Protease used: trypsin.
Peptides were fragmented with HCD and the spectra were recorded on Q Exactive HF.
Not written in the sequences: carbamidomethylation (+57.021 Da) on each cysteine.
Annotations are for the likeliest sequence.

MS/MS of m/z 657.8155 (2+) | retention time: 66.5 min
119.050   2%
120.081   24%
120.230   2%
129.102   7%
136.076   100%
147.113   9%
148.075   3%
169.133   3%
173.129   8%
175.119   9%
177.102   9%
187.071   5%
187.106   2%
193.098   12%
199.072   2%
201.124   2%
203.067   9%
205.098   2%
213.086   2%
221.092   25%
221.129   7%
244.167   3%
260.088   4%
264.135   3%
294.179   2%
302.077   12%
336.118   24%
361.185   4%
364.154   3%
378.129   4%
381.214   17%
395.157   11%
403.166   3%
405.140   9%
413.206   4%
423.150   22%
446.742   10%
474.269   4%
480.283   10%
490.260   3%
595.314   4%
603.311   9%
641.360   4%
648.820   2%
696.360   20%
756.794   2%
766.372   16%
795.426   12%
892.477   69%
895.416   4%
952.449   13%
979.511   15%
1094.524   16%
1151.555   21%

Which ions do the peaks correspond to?
immonium F 120.081; y1-18 129.102; immonium Y 136.076; y1 147.113; internal VT-28 173.129; internal VS 187.106; a2 193.098; internal VT 201.124; internal DS 203.067; b2 221.092; internal GDS 260.088; y2 294.179; b3 336.118; y3 381.214; a4 395.157; b4-18 405.140; internal PVTD 413.206; b4 423.150; y8^2 446.742; y4 480.283; y9^2 490.260; y5 595.314; y6 696.360; y7 795.426; y8 892.477; y9 979.511; y10 1094.524; y11 1151.555

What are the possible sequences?
YGDSPVTDVSFK
Posterior probability: 99%

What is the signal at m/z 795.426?
Identity of m/z 795.426: y7 - the last 7 residues (VTDVSFK), charge 1+.

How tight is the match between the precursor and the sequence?
Computed m/z 657.8142, giving +1.9 ppm error.

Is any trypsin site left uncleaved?
No site was missed.

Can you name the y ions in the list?
y1, y2, y3, y4, y5, y6, y7, y8, y9, y10 and y11.